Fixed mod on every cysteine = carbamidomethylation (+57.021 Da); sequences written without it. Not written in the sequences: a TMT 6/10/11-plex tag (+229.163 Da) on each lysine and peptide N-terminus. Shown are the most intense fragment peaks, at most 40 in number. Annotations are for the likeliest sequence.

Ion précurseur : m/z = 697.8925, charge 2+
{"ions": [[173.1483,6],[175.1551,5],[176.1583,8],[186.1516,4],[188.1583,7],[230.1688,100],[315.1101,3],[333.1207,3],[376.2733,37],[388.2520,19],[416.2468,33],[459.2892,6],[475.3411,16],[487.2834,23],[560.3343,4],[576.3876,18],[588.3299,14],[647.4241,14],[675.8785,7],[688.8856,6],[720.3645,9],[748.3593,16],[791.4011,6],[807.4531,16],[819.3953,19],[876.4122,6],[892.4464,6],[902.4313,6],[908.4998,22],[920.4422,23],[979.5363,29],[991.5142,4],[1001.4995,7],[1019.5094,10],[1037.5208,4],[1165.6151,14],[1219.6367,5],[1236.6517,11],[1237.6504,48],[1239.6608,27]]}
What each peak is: 230.1688 = intact tag, 315.1101 = internal ATC-H2O, 333.1207 = internal ATC, 376.2733 = y1, 388.2520 = a1, 416.2468 = b1, 459.2892 = a2, 475.3411 = y2, 487.2834 = b2, 560.3343 = a3, 576.3876 = y3, 588.3299 = b3, 647.4241 = y4, 688.8856 = precursor-H2O++, 720.3645 = a4, 748.3593 = b4, 791.4011 = a5, 807.4531 = y5, 819.3953 = b5, 892.4464 = a6, 902.4313 = b6-H2O, 908.4998 = y6, 920.4422 = b6, 979.5363 = y7, 991.5142 = a7, 1001.4995 = b7-H2O, 1019.5094 = b7
Candidates, best first:
1. WATCATVK (confidence 0.99)
PTMs: only the fixed ones
Molecular formula: C57[13C]8H105N13[15N]2O16S
Monoisotopic mass: 1393.7794 Da
Precursor mass error: -6.4 ppm
Explained intensity: 76%
Bonds covered: 7 of 7
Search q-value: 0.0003
Neutral mass: 1393.770 Da
Order taken from the database: none

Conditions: The sample was digested using trypsin. Fragmentation: HCD.